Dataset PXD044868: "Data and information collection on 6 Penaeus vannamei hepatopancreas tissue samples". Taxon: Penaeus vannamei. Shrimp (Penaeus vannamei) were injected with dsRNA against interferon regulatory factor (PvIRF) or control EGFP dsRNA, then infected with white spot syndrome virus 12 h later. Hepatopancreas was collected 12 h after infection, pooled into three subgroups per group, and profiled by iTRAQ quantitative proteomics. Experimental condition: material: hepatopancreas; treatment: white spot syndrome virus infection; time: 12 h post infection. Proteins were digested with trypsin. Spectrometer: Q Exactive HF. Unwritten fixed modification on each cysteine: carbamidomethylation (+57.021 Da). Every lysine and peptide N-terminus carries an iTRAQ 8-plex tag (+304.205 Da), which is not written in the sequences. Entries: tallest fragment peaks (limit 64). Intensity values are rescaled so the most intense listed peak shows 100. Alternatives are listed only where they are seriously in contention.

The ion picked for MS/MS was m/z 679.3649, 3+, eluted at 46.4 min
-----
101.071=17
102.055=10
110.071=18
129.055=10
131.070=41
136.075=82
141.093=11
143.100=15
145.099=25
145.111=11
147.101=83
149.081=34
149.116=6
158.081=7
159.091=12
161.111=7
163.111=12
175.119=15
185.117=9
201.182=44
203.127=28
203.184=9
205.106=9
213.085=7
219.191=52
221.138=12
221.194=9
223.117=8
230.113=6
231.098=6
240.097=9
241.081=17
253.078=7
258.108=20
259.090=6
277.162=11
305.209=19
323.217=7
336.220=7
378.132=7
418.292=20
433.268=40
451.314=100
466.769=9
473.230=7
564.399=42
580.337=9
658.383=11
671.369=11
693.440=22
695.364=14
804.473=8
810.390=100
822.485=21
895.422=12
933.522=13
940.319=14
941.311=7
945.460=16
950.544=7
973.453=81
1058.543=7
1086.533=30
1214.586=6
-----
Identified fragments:
* 451.314 = y1
* 564.399 = y2
* 693.440 = y3
* 822.485 = y4
* 950.544 = y5
* 671.369 = y8(2+)
* 433.268 = b1
* 580.337 = b2
* 695.364 = b3
* 810.390 = b4
* 973.453 = b5
* 1086.533 = b6
* 1214.586 = b7
* 804.473 = y4-H2O
* 933.522 = y5-NH3
* 466.769 = y5-H2O(2+)
* 945.460 = a5
* 1058.543 = a6
* 230.113 = int. QE-CO
* 231.098 = int. EE-CO
* 240.097 = int. QE-H2O
* 241.081 = int. EE-H2O
* 258.108 = int. QE
* 259.090 = int. EE
* 101.071 = Imm-Q
* 102.055 = Imm-E
* 136.075 = Imm-Y
* 305.209 = cleaved tag
Peptide: QFDDYLQEELK, 0.99
Mods: only the fixed ones | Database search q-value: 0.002 | From protein: Septin (C7M84_023431, A0A3R7QM24) | Location: 73-83 | Precursor neutral mass: 2035.073 Da | Order not shown by the fragments: none